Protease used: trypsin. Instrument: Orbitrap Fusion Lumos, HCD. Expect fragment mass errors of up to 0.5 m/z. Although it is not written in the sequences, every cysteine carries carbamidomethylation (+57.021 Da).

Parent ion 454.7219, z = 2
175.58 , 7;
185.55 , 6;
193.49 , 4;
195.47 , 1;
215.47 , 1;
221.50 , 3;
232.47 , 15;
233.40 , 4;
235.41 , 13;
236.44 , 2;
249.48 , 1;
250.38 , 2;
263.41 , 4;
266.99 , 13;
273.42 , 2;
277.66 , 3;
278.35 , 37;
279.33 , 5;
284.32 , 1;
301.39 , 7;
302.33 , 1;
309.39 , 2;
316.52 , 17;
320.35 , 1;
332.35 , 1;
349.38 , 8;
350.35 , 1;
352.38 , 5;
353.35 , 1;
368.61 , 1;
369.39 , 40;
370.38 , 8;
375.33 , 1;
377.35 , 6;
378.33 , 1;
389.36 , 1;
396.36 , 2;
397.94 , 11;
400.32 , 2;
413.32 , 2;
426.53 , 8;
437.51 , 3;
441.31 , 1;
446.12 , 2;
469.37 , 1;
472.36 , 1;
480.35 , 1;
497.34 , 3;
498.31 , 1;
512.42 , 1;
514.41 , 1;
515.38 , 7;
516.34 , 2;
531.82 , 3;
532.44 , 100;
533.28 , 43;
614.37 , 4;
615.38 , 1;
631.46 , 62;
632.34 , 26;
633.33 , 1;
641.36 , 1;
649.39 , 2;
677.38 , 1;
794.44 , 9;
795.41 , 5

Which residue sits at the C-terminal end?
It is arginine (R).

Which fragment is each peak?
{"232.47": "y2", "369.39": "y3", "532.44": "y4", "266.99": "y4++", "631.46": "y5", "316.52": "y5++", "794.44": "y6", "397.94": "y6++", "426.53": "y7++", "278.35": "b3", "377.35": "b4", "352.38": "y3-NH3", "515.38": "y4-NH3", "614.37": "y5-NH3", "349.38": "a4", "353.35": "y3-NH3 M+1", "370.38": "y3 M+1", "378.33": "b4 M+1", "516.34": "y4-NH3 M+1", "533.28": "y4 M+1", "615.38": "y5-NH3 M+1", "632.34": "y5 M+1", "795.41": "y6 M+1"}

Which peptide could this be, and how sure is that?
GGYVYHGR (confident)